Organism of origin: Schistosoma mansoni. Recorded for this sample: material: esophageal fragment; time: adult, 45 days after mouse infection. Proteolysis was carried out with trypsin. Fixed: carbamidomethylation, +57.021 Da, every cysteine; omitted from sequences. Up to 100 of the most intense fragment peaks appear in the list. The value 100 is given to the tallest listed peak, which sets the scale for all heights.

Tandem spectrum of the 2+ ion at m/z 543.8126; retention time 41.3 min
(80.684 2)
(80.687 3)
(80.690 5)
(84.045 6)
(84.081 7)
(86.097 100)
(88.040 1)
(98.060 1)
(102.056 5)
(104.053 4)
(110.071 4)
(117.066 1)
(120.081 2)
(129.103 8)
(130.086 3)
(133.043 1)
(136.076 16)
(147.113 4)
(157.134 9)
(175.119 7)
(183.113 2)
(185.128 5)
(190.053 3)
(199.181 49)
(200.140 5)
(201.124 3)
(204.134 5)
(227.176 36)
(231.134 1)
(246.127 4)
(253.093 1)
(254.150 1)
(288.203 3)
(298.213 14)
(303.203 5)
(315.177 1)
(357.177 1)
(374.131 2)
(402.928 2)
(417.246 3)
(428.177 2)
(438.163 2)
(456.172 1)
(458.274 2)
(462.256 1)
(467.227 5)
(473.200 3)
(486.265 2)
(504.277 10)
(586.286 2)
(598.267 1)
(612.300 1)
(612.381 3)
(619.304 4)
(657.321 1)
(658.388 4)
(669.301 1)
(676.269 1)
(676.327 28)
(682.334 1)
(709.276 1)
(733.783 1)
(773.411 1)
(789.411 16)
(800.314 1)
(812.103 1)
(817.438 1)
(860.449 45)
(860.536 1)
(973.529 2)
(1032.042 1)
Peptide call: LLALGDSNVGK
Confidence: 0.99
Modified residues: none
Share of listed intensity explained: 74%
Backbone bonds with an ion: 10 of 10
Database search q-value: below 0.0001
Source protein: Putative rab (A0A3Q0KN12)
Taxon: Schistosoma mansoni
Residues the ladder does not order: none
Explained peaks: 84.081 imm K-NH3; 86.097 imm L/I; 88.040 imm D; 129.103 y1-H2O; 130.086 y1-NH3; 147.113 y1; 157.134 LA-CO internal; 185.128 LA internal; 199.181 a2; 204.134 y2; 227.176 b2; 298.213 b3; 303.203 y3; 357.177 ALGD internal; 374.131 GDSN internal; 417.246 y4; 486.265 y5-H2O; 504.277 y5; 619.304 y6; 676.327 y7; 789.411 y8; 860.449 y9; 973.529 y10